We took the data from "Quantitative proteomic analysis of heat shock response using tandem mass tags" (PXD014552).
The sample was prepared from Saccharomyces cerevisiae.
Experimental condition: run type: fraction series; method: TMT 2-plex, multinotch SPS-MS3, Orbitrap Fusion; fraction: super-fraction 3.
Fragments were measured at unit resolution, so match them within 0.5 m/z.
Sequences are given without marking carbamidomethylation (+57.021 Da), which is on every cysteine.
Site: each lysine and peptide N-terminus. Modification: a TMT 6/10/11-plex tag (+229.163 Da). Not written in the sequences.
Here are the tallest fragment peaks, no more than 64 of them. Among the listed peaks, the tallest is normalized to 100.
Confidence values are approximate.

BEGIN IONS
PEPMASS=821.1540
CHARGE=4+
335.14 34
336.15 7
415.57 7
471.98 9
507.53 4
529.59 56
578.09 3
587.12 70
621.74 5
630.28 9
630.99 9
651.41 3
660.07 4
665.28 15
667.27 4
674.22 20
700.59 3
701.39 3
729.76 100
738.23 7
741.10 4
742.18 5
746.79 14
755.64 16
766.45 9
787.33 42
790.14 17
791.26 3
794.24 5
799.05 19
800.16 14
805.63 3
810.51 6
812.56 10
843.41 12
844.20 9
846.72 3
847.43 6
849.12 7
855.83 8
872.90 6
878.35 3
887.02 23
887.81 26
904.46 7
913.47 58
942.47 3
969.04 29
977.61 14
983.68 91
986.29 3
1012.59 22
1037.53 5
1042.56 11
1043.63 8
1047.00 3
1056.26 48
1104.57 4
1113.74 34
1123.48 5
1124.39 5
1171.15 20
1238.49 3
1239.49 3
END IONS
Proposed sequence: RGTIATLDDSSYSIDGGKTFACGDCR - near certain, 99%
PTMs: only the fixed ones; Formula: C131[13C]8H223N37[15N]2O48S2; Theoretical neutral mass: 3280.5858 Da; Mass error: +0.3 ppm; Share of listed intensity explained: 46%; Bond coverage: 13 of 25; Protein's organism: Saccharomyces cerevisiae; Measured neutral mass: 3280.587 Da; Order taken from the database: R1-L7, G16-K18, T19-F20, C22-D24, C25-R26
Fragment assignments: 335.14 [y2 +CR] | 667.27 [y5 +CGD] | 738.23 [y6 +A] | 986.29 [y8 +TF] | 729.76 [y11 2+ +GGK] | 787.33 [y12 2+ +D] | 843.41 [y13 2+ +I] | 887.02 [y14 2+ +S] | 942.47 [b7] | 471.98 [b7 2+] | 529.59 [b8 2+ +D] | 587.12 [b9 2+ +D] | 630.28 [b10 2+ +S] | 674.22 [b11 2+ +S] | 755.64 [b12 2+ +Y] | 799.05 [b13 2+ +S] | 766.45 [b18 3+] | 790.14 [b13-H2O 2+] | 812.56 [b6-NH3 or y20-H2O 3+]